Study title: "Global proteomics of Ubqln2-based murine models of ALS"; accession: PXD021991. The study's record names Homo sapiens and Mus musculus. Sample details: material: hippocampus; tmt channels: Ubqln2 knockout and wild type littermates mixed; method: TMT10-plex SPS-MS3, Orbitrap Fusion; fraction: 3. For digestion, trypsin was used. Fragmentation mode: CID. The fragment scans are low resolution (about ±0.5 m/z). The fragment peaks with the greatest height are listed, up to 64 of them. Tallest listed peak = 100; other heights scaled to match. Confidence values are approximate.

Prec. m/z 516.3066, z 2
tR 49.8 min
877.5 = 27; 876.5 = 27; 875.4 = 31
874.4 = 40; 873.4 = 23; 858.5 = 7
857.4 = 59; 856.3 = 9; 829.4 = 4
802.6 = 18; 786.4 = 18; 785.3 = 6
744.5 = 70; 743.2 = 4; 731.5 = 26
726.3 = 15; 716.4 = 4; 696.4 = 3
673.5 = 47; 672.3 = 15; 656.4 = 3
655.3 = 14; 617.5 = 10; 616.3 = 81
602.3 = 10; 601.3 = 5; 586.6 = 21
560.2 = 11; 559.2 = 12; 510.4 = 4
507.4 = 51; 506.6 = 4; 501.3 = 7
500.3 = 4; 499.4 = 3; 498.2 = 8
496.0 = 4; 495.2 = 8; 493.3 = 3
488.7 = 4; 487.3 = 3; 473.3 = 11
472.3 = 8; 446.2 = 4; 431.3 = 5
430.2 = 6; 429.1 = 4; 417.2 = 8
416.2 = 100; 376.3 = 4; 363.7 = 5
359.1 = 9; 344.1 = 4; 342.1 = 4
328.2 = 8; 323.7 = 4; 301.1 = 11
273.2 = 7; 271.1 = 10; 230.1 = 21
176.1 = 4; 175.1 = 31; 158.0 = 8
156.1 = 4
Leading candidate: [TMT6plex]-EISGQLR
Confidence: fairly high, 90%
Mods: a TMT 6/10/11-plex tag on the N-terminus
Calculated mass: 1030.5974 Da
Error: +1.2 ppm
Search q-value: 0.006
Order not fixed by the main ion series: none
Assignments:
175.1,y1+
416.2,y3+
473.3,y4+
673.5,y6+
359.1,b1+
472.3,b2+
559.2,b3+
616.3,b4+
744.5,b5+
857.4,b6+
158.0,y1-NH3+
271.1,y2-NH3+
655.3,y6-H2O+
328.2,y6-H2O++
726.3,b5-H2O+
716.4,a5+
829.4,a6+
507.4,precursor-H2O++
417.2,y3+ isotope
617.5,b4+ isotope
858.5,b6+ isotope